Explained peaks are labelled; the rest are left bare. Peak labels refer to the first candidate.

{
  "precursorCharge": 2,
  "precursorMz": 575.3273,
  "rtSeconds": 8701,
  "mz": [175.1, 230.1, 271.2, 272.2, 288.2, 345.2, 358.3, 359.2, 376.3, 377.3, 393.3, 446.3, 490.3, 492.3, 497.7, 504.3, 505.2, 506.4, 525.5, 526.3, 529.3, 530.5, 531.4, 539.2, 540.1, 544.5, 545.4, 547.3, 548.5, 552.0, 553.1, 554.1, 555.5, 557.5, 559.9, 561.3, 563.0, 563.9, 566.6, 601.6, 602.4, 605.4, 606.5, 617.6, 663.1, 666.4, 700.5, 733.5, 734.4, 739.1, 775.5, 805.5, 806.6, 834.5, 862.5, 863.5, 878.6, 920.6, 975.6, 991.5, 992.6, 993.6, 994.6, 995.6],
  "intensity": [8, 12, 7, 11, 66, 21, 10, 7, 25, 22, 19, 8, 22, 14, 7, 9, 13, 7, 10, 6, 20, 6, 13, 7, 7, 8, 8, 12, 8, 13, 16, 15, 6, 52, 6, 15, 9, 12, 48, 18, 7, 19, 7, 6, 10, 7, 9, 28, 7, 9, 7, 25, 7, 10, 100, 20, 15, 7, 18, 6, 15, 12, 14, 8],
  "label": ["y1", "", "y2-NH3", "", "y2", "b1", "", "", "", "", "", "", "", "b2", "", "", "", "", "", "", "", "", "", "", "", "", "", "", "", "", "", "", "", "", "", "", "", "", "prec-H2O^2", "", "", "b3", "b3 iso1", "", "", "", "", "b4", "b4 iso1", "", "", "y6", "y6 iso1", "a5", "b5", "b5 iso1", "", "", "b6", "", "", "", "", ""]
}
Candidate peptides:
#1 [TMT6plex]-DFLQELR 0.98
Mods: a TMT 6/10/11-plex tag on the N-terminus; Theoretical neutral mass: 1148.6393 Da; Share of listed intensity explained: 42%; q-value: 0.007; Organism: Mus musculus; Observed mass: 1148.640 Da; Residues the ladder does not order: none

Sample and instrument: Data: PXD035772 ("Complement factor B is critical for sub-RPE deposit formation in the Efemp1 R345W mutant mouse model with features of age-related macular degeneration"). Species of origin: Mus musculus. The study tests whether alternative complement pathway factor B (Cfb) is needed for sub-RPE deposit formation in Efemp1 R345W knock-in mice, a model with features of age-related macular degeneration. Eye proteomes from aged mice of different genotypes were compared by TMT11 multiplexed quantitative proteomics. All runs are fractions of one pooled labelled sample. Digestion was done with trypsin. Instrument = Orbitrap Fusion Lumos; fragmentation = CID. Fragment m/z values are accurate only to about 0.5.